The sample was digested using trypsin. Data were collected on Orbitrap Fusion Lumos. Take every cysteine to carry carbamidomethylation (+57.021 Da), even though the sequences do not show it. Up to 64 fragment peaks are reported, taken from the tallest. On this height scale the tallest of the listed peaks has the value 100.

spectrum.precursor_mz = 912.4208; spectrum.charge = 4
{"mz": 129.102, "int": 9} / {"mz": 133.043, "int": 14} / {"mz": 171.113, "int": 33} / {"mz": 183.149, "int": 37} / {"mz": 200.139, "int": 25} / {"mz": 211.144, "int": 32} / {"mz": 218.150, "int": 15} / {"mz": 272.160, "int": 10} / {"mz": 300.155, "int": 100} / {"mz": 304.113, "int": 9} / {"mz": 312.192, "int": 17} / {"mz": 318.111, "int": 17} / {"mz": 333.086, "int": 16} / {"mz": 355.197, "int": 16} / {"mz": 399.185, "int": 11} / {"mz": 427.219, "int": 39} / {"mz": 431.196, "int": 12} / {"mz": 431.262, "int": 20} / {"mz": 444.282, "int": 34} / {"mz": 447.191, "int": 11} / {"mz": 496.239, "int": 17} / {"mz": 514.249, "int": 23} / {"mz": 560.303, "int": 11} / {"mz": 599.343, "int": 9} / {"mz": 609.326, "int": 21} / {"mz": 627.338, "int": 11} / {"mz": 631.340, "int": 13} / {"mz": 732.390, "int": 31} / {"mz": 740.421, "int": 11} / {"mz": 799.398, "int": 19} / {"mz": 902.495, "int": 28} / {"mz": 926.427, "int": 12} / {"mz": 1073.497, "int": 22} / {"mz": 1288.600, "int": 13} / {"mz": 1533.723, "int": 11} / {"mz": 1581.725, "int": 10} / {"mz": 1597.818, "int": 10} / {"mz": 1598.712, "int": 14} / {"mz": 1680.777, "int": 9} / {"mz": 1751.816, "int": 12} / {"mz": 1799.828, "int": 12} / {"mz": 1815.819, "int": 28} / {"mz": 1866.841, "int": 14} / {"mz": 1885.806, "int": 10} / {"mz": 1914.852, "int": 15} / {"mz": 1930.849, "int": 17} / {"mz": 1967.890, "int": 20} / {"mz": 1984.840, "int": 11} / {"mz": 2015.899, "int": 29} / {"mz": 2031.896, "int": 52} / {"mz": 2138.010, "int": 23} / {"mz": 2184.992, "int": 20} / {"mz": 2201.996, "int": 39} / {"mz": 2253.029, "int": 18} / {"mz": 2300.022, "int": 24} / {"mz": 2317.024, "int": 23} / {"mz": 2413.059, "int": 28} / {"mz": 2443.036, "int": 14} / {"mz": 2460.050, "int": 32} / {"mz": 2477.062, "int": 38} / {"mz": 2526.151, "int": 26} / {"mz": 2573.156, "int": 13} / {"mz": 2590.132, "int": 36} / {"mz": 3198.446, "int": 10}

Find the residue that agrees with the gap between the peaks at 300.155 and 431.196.
The gap comes to 131.041. The residue that fits is methionine (M), residue mass 131.040.

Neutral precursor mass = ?
3645.654 Da; that is (m/z − 1.00728) times 4.

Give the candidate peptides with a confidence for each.
IGEMPLTDSILCDGLTDAFHNCHM[+15.9949]GITAENVAK - high

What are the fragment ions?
{"129.102": "y1-H2O", "133.043": "C(cam) immonium", "171.113": "b2", "183.149": "int(PL-CO)", "200.139": "y2-H2O", "211.144": "int(PL)", "218.150": "y2", "272.160": "a3", "300.155": "b3", "304.113": "int(TDS)", "312.192": "int(PLT)", "318.111": "int(GEM)", "333.086": "int(CDG)", "427.219": "int(PLTD)", "431.196": "b4", "431.262": "y4", "514.249": "int(PLTDS)", "560.303": "y5", "627.338": "int(PLTDSI)", "631.340": "y6", "732.390": "y7", "902.495": "y9", "926.427": "b9-H2O", "1533.723": "y14-CH4SO", "1680.777": "y15-CH4SO", "1751.816": "y16-CH4SO", "1815.819": "y16", "1866.841": "y17-CH4SO", "1930.849": "y17", "1967.890": "y18-CH4SO", "2031.896": "y18", "2138.010": "y20-CH4SO", "2184.992": "y20-NH3", "2201.996": "y20", "2253.029": "y21-CH4SO", "2300.022": "y21-NH3", "2317.024": "y21", "2413.059": "y22-CH4SO", "2460.050": "y22-NH3", "2477.062": "y22", "2526.151": "y23-CH4SO", "2590.132": "y23"}

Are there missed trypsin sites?
No missed cleavages.

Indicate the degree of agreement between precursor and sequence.
The m/z should be 912.4216 in theory, so the error is -0.8 ppm.

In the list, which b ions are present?
b2, b3 and b4.

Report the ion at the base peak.
The peak at m/z 300.155 is assigned to b3, which represents the first 3 residues (IGE), charge 1+.